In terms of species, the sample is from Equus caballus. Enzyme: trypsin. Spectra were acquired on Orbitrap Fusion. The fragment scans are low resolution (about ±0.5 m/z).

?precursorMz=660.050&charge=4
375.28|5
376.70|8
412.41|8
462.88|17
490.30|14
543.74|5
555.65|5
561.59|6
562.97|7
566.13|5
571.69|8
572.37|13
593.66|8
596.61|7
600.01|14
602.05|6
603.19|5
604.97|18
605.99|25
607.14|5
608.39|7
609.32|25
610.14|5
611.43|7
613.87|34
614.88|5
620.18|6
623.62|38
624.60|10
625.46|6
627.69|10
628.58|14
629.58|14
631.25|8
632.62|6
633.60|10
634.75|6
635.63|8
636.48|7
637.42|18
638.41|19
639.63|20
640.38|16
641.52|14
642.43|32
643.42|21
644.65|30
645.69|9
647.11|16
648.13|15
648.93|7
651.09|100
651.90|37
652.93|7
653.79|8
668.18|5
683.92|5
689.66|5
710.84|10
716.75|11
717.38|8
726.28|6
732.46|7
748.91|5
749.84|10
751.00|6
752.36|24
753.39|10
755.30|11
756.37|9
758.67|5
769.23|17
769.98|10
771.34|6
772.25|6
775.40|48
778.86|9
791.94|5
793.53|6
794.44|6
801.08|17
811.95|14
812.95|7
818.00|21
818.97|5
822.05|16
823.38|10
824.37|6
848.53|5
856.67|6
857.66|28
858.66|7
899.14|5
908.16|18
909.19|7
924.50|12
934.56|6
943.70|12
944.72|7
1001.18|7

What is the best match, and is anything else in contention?
ADQGAERPEM[Oxidation]KEEILTADM[Oxidation]DAER, near certain

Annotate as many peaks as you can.
775.40 y20+++, 857.66 b15++, 752.36 y6, 637.42 y5 or y16+++, 908.16 b16++, 462.88 y8++, 801.08 b14++, 640.38 y11++, 490.30 y4, 943.70 b17++, 924.50 y8, 753.39 y6 13C, 823.38 y7, 824.37 y7 13C, 375.28 y3